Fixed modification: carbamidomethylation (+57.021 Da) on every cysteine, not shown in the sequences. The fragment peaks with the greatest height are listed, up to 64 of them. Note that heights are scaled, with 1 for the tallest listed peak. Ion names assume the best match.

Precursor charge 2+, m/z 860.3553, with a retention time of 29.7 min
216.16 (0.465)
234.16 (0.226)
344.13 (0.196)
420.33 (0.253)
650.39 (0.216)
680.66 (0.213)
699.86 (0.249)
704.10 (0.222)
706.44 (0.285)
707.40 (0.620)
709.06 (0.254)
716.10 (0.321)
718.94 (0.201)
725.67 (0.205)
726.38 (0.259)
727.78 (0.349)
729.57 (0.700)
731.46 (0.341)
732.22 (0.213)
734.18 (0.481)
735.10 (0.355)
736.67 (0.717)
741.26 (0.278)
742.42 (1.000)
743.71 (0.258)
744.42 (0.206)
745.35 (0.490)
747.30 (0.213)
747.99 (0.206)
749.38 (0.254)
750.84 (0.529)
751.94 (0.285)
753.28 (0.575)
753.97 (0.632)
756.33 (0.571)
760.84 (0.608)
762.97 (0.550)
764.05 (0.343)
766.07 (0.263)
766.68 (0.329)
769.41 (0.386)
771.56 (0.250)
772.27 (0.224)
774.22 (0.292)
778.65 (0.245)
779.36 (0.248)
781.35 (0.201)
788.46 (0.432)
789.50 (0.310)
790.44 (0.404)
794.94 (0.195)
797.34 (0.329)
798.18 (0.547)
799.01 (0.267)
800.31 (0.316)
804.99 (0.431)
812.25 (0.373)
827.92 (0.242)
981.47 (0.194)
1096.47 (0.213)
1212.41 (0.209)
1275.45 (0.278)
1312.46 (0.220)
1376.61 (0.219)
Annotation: 216.16: b2, 234.16: y2, 344.13: b3, 420.33: y4, 650.39: y6, 753.28: y13²⁺, 779.36: y7-H2O, 797.34: y7, 1275.45: y11, 1376.61: y12
What it could be:
1) SQQTDDTM(ox)FDDSVSK	90%
Calculated mass: 1718.6941 Da | Share of listed intensity explained: 14% | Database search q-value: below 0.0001 | Residues whose order the peaks leave open: S1-Q2, D5-M8, S12-V13, S14-K15

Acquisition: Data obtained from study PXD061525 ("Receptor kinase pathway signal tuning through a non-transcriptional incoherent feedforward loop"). Taxon: Arabidopsis thaliana. Experimental condition: treatment: CLE45 peptide; material: roots; dose: 20 nM; time: 3 h treatment; extract: anti-GFP immunoprecipitate, gel lane 15-250 kDa. Proteolysis: trypsin. What were the spectra measured on? Orbitrap Fusion. Expect fragment mass errors of up to 0.5 m/z.